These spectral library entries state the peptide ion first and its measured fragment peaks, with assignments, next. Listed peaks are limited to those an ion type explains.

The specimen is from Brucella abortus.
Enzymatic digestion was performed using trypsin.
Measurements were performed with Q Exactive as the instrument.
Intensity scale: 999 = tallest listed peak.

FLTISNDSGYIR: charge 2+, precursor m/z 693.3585
120.082 ... 420 [F immonium]
136.076 ... 44 [Y immonium]
158.093 ... 13 [y1-NH3]
187.144 ... 243 [LT-CO internal]
197.129 ... 55 [LT-H2O internal]
201.125 ... 14 [IS internal]
203.067 ... 53 [DS internal]
215.140 ... 106 [LT internal]
233.166 ... 502 [a2]
261.159 ... 305 [b2]
288.203 ... 14 [y2]
317.110 ... 13 [SND internal]
344.198 ... 262 [b3-H2O]
362.209 ... 155 [b3]
508.289 ... 48 [y4]
554.277 ... 13 [y10-H2O++]
595.316 ... 304 [y5]
710.346 ... 67 [y6]
807.364 ... 19 [y7-NH3]
824.391 ... 199 [y7]
893.408 ... 43 [y8-H2O]
894.395 ... 55 [y8-NH3]
911.424 ... 999 [y8]
1007.472 ... 17 [y9-NH3]
1024.507 ... 359 [y9]
1107.533 ... 47 [y10-H2O]
1125.556 ... 665 [y10]
Posterior probability: 99%

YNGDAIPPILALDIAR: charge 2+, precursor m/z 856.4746
136.076 ... 49 [Y immonium]
244.094 ... 22 [GDA internal]
278.114 ... 28 [b2]
287.100 ... 20 [NGD internal]
335.138 ... 13 [b3]
358.138 ... 54 [NGDA internal]
359.242 ... 41 [y3]
433.138 ... 28 [b4-NH3]
450.162 ... 32 [b4]
491.309 ... 15 [y9++]
503.191 ... 13 [b5-H2O]
504.175 ... 67 [b5-NH3]
521.201 ... 31 [b5]
539.835 ... 159 [y10++]
606.287 ... 29 [a6]
617.258 ... 20 [b6-NH3]
634.283 ... 14 [b6]
771.476 ... 25 [y7]
884.556 ... 14 [y8]
981.617 ... 55 [y9]
1060.647 ... 12 [y10-H2O]
1061.637 ... 21 [y10-NH3]
1078.664 ... 999 [y10]
1191.746 ... 44 [y11]
1262.792 ... 27 [y12]
1434.835 ... 22 [y14]
Posterior probability: 99%

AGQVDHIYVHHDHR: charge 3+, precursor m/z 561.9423
175.120 ... 261 [y1]
186.089 ... 132 [GQ internal]
223.156 ... 63 [HI-CO internal]
229.132 ... 33 [a3]
251.152 ... 53 [HI internal]
253.095 ... 281 [DH internal]
257.126 ... 215 [b3]
275.125 ... 75 [HH internal]
282.636 ... 178 [y4++]
294.168 ... 68 [y2-H2O]
295.153 ... 28 [y2-NH3]
312.178 ... 999 [y2]
351.165 ... 59 [y5++]
352.161 ... 104 [VDH internal]
366.178 ... 95 [DHI internal]
390.154 ... 61 [HHD internal]
427.206 ... 75 [y3]
482.235 ... 36 [y7++]
529.242 ... 47 [DHIY internal]
538.263 ... 60 [y13+++]
556.275 ... 38 [precursor-NH3+++]
564.264 ... 259 [y4]
607.305 ... 108 [y9++]
608.287 ... 73 [b6]
664.815 ... 104 [y10++]
686.826 ... 53 [b12++]
701.324 ... 212 [y5]
714.348 ... 90 [y11++]
721.363 ... 71 [b7]
769.871 ... 31 [y12-NH3++]
800.390 ... 110 [y6]
884.433 ... 105 [b8]
946.440 ... 28 [y7-NH3]
963.457 ... 291 [y7]
983.496 ... 89 [b9]
1076.536 ... 101 [y8]
1120.561 ... 43 [b10]
Posterior probability: 99%